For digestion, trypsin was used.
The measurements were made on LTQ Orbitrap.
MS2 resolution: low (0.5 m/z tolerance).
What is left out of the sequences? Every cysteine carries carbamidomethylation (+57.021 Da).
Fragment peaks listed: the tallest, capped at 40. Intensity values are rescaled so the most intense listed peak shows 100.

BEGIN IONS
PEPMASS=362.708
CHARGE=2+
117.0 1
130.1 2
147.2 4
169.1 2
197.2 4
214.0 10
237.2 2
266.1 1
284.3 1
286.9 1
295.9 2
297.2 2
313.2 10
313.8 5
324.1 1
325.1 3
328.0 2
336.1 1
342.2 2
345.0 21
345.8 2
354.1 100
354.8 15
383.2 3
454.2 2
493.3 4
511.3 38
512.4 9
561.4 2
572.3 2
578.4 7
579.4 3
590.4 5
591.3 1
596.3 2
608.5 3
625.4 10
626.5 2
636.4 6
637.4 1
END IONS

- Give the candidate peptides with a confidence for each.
  - VNGAVHK [very high]

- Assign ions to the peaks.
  {"y1-17": 130.1, "y1": 147.2, "b2-17": 197.2, "b2": 214.0, "y6^2": 313.2, "parent-18^2": 354.1, "y3": 383.2, "y5": 511.3, "y5 M+1": 512.4, "b6-17": 561.4, "b6": 578.4, "b6 M+1": 579.4, "y6": 625.4, "y6 M+1": 626.5}

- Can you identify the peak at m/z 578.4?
  The peak at m/z 578.4 is b6: the first 6 residues (VNGAVH), charge 1+.

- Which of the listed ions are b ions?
  b2 and b6.